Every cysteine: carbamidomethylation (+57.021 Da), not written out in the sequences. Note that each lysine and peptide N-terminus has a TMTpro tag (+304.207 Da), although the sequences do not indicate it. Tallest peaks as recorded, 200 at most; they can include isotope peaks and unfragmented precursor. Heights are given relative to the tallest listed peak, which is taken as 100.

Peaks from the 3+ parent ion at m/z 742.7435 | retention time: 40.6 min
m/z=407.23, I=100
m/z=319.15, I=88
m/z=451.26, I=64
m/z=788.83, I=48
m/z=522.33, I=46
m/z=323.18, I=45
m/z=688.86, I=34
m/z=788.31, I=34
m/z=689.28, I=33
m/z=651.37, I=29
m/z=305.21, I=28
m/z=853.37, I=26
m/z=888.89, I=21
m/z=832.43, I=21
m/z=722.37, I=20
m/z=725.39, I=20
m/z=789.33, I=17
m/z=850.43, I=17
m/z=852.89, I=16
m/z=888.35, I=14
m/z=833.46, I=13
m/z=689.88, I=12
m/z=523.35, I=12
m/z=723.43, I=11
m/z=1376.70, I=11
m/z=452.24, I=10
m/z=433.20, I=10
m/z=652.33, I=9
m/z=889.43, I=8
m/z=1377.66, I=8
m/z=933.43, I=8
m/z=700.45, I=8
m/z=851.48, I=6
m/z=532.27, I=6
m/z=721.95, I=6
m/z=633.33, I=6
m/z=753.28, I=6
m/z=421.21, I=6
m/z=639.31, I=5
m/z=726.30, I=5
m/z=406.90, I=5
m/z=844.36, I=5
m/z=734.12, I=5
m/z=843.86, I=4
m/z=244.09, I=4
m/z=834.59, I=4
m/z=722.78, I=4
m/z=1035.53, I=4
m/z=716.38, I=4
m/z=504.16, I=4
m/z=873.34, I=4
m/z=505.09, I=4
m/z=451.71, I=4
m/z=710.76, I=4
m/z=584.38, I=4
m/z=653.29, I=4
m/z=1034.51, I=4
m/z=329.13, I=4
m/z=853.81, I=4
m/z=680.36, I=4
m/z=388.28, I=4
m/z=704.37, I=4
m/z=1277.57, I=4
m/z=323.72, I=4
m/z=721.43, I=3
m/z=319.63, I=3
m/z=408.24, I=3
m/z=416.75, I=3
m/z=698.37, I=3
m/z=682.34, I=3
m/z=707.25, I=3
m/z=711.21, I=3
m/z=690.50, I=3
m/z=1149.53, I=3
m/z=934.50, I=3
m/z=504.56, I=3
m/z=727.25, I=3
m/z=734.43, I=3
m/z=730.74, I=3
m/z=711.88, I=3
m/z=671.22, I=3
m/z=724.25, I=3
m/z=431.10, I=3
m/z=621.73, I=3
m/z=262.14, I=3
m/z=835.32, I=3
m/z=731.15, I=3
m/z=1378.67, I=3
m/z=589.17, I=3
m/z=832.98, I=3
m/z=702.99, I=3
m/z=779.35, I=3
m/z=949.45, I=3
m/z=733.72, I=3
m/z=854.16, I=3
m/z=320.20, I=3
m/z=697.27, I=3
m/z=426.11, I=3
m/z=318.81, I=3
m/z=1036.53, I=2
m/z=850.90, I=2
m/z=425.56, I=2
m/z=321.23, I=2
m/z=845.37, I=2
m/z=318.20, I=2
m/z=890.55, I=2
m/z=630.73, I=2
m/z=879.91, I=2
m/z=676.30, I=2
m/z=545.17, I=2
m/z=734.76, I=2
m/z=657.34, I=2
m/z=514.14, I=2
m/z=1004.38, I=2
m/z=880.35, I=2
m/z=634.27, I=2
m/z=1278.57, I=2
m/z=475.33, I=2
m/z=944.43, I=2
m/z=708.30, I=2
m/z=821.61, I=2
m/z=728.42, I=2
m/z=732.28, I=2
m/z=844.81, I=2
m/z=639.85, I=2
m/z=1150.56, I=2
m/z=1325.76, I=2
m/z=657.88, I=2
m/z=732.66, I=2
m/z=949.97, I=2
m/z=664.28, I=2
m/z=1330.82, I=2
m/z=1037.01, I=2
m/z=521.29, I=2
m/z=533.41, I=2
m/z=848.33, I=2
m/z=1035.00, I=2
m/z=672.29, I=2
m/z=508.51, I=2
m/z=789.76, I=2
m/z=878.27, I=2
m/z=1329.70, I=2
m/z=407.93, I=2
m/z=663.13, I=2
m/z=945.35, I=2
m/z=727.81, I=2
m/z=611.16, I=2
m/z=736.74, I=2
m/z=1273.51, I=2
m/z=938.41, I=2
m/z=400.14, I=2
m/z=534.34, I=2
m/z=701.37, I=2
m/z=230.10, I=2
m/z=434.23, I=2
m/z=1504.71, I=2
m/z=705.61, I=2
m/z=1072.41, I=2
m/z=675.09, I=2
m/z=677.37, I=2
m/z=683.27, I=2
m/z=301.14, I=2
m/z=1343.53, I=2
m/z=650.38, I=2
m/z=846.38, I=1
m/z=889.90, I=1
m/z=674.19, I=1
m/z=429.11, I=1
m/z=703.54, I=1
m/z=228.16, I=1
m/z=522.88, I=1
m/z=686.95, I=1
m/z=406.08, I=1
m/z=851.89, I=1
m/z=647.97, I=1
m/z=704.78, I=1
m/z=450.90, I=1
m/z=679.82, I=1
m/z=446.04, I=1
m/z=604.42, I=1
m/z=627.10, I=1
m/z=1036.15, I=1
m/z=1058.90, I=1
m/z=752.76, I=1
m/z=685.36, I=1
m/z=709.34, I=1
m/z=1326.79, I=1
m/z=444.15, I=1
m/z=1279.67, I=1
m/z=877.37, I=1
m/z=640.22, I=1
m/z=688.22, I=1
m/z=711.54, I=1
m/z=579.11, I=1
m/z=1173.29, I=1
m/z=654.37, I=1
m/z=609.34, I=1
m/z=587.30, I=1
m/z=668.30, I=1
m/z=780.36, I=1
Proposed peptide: QVGSGVTTDQVQAEAK - 0.99
Mods: only the fixed ones
Elemental formula: C82[13C]14H162N22[15N]4O33
Monoisotopic mass: 2225.2149 Da
Bond coverage: 13 of 15
Fragment matches:
mz,ion
433.20,b1
434.23,b1 13C
451.26,y1
522.33,y2
532.27,b2
533.41,b2 13C
633.33,y3-H2O
634.27,y3-H2O 13C
651.37,y3
652.33,y3 13C
676.30,b4
688.86,b11 2+
704.37,y4-H2O
716.38,b5-NH3
722.37,y4
788.83,b13 2+
832.43,b6
850.43,y5
853.37,b14 2+
888.35,b15 2+ or y15-H2O 2+
933.43,b7
934.50,b7 13C
949.45,y6
1034.51,b8
1149.53,b9
1150.56,b9 13C
1277.57,b10
1278.57,b10 13C
1376.70,b11

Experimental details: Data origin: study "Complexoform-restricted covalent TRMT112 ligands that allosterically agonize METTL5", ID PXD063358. Species of origin: Homo sapiens. Recorded for this sample: strain: Ramos; material: cells; extract: streptavidin enrichment of probe-labelled proteins (protein-directed ABPP); method: TMT multiplex, MS3, Orbitrap; multiplexed conditions: DMSO or competitors FWG-1A, FWG-1B, FWG-2A, FWG-2B (50 µM, 3 h) followed by alkyne probes FWG-3A, FWG-3B, FWG-4A, FWG-4B (10 µM, 1 h); fraction: 10. Digested with trypsin. Fragmentation: CID. Fragment m/z values are accurate only to about 0.5.